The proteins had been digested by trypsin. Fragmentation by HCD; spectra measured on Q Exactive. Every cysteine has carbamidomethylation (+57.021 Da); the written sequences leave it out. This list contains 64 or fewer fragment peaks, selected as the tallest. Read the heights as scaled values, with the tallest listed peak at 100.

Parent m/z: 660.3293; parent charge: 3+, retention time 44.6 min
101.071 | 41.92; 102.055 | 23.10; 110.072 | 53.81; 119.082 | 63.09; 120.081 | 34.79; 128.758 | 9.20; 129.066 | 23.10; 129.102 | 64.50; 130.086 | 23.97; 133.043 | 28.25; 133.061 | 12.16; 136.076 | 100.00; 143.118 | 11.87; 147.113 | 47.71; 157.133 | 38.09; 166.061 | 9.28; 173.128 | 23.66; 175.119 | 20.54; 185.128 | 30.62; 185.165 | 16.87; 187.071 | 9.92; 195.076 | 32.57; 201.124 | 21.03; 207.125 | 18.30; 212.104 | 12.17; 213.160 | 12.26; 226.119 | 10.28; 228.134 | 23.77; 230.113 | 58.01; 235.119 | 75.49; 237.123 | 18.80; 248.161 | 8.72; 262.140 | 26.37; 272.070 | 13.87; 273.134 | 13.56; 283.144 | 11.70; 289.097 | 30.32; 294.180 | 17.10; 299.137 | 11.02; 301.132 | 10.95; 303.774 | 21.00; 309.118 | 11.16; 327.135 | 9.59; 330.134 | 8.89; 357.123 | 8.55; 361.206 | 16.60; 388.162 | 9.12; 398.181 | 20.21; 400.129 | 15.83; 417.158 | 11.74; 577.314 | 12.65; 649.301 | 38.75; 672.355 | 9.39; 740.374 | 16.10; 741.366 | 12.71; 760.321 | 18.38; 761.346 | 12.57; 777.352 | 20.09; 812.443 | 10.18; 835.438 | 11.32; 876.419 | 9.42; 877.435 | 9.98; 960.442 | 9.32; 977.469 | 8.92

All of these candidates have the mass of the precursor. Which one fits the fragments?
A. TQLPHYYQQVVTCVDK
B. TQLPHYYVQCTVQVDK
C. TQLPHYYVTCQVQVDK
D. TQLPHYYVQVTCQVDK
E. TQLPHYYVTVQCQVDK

Best fit: E

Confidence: confident, 99%
Fragment ions:
Imm-Y: 136.076
y_1-H2O: 129.102
b_2: 230.113
Imm-H: 110.072
y_1: 147.113
Imm-Q: 101.071
y_5: 649.301
Imm-C(cam): 133.043
y_2: 262.140
y_1-NH3: 130.086
int. PHY: 398.181
y_6: 777.352
y_6-NH3: 760.321
y_3: 361.206
b_6: 740.374
b_5: 577.314
b_2-H2O: 212.104
y_7: 876.419
y_8-NH3: 960.442
int. VQC: 388.162
y_8: 977.469